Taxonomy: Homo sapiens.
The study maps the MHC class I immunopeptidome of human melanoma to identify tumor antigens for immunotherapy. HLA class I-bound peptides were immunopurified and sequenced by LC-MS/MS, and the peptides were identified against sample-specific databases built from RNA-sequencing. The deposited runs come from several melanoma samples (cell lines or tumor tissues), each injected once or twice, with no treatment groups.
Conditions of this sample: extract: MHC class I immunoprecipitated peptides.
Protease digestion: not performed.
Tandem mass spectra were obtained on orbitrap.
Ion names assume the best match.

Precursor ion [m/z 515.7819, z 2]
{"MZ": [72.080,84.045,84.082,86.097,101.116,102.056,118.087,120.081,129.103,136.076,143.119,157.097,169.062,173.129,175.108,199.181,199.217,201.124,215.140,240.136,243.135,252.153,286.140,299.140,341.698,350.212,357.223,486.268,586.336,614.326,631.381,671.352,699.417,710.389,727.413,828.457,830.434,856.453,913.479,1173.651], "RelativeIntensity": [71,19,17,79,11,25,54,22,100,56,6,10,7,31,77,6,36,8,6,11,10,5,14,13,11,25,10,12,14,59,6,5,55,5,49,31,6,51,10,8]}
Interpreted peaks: 72.080 (imm. V), 84.045 (imm. E-H2O), 86.097 (imm. L/I), 102.056 (imm. E), 118.087 (y1), 157.097 (y2-H2O), 173.129 (a2), 175.108 (y2), 201.124 (b2), 215.140 (LE-CO internal), 243.135 (LE internal), 286.140 (y3-H2O), 357.223 (b3), 486.268 (b4), 586.336 (a5), 614.326 (b5), 699.417 (a6), 710.389 (b6-NH3), 727.413 (b6), 828.457 (a7), 830.434 (y7), 856.453 (b7), 913.479 (b8)
Peptide matches: {"SLREQLEGV": "99%"}
Modifications: none; Calculated mass: 1029.5455 Da; Precursor error: +3.7 ppm; Share of listed intensity explained: 67%; Protein: Coiled-coil domain-containing protein 22 (CCDC22, O60826); Taxon: Homo sapiens; Precursor neutral mass: 1029.549 Da; Order not fixed by the main ion series: S1-L2